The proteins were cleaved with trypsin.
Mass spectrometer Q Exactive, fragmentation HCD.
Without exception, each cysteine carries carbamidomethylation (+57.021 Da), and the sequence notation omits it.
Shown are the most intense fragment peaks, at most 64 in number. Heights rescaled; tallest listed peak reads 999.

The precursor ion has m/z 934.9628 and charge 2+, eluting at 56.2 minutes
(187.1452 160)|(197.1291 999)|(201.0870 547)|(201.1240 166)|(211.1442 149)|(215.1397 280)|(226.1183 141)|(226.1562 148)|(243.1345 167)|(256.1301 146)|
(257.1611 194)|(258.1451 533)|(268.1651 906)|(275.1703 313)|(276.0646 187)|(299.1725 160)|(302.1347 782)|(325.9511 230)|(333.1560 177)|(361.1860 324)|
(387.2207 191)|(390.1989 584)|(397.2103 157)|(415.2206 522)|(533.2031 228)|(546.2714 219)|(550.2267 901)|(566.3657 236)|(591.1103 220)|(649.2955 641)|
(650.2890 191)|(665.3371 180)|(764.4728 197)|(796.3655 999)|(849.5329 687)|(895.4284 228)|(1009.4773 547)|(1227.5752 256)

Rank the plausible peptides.
ITAELNAFNVFVCDQK
Conf.: 99%

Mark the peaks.
y2 +QK (275.1703); y3 +D (390.1989); y4 +C (550.2267); y5 +V (649.2955); y6 +F (796.3655); y7 +V (895.4284); y8 +N (1009.4773); y10 +AF (1227.5752); b2 +IT (215.1397); b4 +AE (415.2206); y2-H2O (257.1611); y2-NH3 (258.1451); y4-NH3 (533.2031); b2-H2O (197.1291); b3-H2O (268.1651); b4-H2O (397.2103); a2 (187.1452); a4 (387.2207); internal AE (201.0870); internal EL (243.1345); internal CD (276.0646); internal LNA (299.1725); internal TAE (302.1347); internal NAF (333.1560); internal FNV (361.1860)

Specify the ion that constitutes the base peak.
m/z 197.1291 is b2-H2O: the first 2 residues (IT), charge 1+ after loss of water.